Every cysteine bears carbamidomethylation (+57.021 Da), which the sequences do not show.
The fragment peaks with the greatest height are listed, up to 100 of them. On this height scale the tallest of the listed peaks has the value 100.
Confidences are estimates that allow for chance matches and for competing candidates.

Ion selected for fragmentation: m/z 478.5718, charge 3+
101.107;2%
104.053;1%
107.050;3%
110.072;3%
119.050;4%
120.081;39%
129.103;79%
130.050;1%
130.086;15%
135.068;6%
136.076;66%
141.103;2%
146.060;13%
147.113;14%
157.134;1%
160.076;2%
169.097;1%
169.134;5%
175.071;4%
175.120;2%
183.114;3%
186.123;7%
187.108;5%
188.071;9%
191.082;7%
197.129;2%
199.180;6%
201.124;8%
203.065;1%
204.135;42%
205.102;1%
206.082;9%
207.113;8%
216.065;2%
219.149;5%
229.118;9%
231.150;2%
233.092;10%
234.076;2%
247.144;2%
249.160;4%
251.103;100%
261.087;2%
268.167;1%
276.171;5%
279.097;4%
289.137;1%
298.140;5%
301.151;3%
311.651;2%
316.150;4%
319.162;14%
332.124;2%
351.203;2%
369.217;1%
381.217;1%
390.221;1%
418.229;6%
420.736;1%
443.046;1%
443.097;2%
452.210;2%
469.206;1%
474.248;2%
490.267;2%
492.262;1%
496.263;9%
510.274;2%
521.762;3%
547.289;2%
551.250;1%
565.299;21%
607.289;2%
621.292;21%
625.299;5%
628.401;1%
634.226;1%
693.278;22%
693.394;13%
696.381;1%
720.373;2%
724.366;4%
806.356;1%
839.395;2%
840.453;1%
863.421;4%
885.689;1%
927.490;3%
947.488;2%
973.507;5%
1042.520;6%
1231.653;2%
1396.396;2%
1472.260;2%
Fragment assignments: 101.107 immonium K; 120.081 immonium F; 129.103 y1-H2O; 130.086 y1-NH3; 136.076 immonium Y; 147.113 y1; 175.071 int(DS-CO); 186.123 y2-H2O; 187.108 y2-NH3; 201.124 int(ID-CO); 203.065 int(DS); 204.135 y2; 219.149 int(FV-CO); 229.118 int(ID); 247.144 int(FV); 251.103 a2; 261.087 b2-H2O; 276.171 int(FK); 279.097 b2; 298.140 int(IDS-H2O); 301.151 y3-H2O; 316.150 int(IDS); 319.162 y3; 418.229 y4; 420.736 y7++; 490.267 int(KFVD); 510.274 int(SFKF); 521.762 y9++; 547.289 y5-H2O; 565.299 y5; 693.394 y6; 927.490 y8; 1042.520 y9
Likeliest peptide: DYIDSFKFVDGK 99%
Formula: C67H96N14O21; Matched intensity: 69%; Bonds covered: 10 of 11; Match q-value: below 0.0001; Protein match: Ferritin (ftnA, A0A0B7GY71); Position in protein: 136-147; Order taken from the database: D1-Y2

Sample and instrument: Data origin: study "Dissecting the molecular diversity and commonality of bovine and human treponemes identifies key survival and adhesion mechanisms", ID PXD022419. Conditions of this sample: material: cell pellet. Digest: trypsin. Measurements were performed with Q Exactive as the instrument.